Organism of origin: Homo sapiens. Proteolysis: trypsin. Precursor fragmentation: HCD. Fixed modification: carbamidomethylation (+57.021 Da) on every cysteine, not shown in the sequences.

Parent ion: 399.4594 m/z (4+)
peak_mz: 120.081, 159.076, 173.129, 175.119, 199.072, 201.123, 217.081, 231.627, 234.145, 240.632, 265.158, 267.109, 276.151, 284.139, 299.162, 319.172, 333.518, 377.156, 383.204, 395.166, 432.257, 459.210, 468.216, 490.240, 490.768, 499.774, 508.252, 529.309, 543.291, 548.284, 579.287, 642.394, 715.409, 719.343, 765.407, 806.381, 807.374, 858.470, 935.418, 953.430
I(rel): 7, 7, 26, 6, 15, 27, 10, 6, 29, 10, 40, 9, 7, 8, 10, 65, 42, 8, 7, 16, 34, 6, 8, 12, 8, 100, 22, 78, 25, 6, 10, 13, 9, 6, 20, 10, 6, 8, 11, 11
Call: EHQLASASELPLGSR
Confidence in the match: 99%
Mods: none
Calculated monoisotopic mass: 1593.8111 Da
Error: -1.6 ppm
Share of listed intensity explained: 53%
Cleavages seen: 10 of 14
From protein: Protein ZNRD2 (ZNRD2, O60232)
Protein positions: 98-112
Organism: Homo sapiens
Neutral mass: 1593.808 Da
Order not shown by the fragments: E1-H2, S6-A7, S8-E9, G13-S14
Peak annotations: y1+ at 175.119; y3+ at 319.172; y4+ at 432.257; y5+ at 529.309; y5++ at 265.158; y6+ at 642.394; y8+ at 858.470; b2+ at 267.109; b3+ at 395.166; b4+ at 508.252; b5+ at 579.287; b9+ at 953.430; b3-H2O+ at 377.156; b4-H2O+ at 490.240; b7-H2O+ at 719.343; b8-H2O+ at 806.381; b9-H2O+ at 935.418; b9-H2O++ at 468.216; int. AS at 159.076; int. SE-H2O at 199.072; int. SE at 217.081